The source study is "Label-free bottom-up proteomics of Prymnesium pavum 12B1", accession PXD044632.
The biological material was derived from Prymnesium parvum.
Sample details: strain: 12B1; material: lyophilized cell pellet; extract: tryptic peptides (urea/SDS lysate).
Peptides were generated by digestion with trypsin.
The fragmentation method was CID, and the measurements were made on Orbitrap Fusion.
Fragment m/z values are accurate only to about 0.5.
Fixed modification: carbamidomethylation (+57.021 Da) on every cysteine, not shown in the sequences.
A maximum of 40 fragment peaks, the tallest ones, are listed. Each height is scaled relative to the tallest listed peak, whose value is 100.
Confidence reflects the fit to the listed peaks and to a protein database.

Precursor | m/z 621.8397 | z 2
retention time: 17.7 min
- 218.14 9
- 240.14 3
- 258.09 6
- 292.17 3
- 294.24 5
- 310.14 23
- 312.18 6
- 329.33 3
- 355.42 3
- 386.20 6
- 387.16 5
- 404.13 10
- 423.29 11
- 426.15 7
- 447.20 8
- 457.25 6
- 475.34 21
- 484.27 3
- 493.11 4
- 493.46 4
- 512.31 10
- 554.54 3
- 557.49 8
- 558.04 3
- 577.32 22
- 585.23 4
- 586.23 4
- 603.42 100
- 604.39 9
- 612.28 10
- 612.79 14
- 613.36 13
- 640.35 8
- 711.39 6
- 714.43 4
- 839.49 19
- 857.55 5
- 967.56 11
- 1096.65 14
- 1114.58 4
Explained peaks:
404.13 y3 +QEK
603.42 y5 +AQ
512.31 b4
640.35 b5 +Q
711.39 b6 +A
839.49 b7 +Q
967.56 b8 +Q
1096.65 b9 +E
258.09 y2-H2O
386.20 y3-H2O
585.23 y5-H2O
586.23 y5-NH3
714.43 y6-NH3
475.34 b8-H2O^2+
355.42 a3
612.79 p-H2O^2+
604.39 y5 isotope
Ranking:
1. RLIEQAQQEK (confidence 0.99)
Modifications: none
Chemical formula: C52H91N17O18
Calculated monoisotopic mass: 1241.6728 Da
Error: -6.4 ppm
Share of listed intensity explained: 60%
Protein match: Cilia- and flagella-associated protein 45 (AB1Y20_011796, A0AB34IJ60)
Residues: 383-392
Protein's organism: Prymnesium parvum
Order not fixed by the main ion series: R1-E4